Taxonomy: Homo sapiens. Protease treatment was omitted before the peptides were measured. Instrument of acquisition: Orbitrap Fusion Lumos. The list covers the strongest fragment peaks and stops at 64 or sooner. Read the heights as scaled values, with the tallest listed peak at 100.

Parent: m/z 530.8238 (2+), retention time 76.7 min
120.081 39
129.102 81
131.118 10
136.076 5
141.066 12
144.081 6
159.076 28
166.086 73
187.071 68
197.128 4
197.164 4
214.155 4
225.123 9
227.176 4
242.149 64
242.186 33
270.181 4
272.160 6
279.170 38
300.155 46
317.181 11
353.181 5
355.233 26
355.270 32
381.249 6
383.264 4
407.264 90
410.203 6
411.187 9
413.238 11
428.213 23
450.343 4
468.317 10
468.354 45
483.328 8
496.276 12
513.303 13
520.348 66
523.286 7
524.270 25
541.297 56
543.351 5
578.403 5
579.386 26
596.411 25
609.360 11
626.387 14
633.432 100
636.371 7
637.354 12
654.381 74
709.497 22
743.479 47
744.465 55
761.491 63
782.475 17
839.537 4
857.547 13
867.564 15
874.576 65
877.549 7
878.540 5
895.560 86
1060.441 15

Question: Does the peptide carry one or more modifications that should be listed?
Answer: None.

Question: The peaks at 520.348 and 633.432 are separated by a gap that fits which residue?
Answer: The gap amounts to 113.084; the matching residue is leucine or isoleucine (L/I) at residue mass 113.084.

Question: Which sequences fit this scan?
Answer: GELQLIKIF
Confidence: near certain
Lower-ranked matches: n/a

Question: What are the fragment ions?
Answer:
mz,ion
120.081,immonium F
159.076,a2
166.086,y1
187.071,b2
214.155,internal LQ-CO
227.176,internal LI
242.149,internal LQ
242.186,internal IK
272.160,a3
279.170,y2
300.155,b3
355.233,internal LQL
355.270,internal LIK
381.249,y6++
407.264,y3
410.203,b4-H2O
411.187,b4-NH3
428.213,b4
468.317,internal LQLI
468.354,internal LIKI
483.328,internal QLIK
513.303,a5
520.348,y4
523.286,b5-H2O
524.270,b5-NH3
541.297,b5
626.387,a6
633.432,y5
636.371,b6-H2O
637.354,b6-NH3
654.381,b6
744.465,y6-NH3
761.491,y6
782.475,b7
857.547,y7-NH3
867.564,a8
874.576,y7
877.549,b8-H2O
878.540,b8-NH3
895.560,b8

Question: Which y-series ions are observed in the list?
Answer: y1, y2, y3, y4, y5, y6 and y7.

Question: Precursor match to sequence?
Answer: The expected m/z is 530.8237, making the error +0.2 ppm.

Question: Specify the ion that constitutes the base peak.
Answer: m/z 633.432 is assigned as y5, that is, the last 5 residues (LIKIF), charge 1+.

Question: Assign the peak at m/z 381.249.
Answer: You are looking at y6++ at m/z 381.249, which corresponds to the last 6 residues (QLIKIF), charge 2+.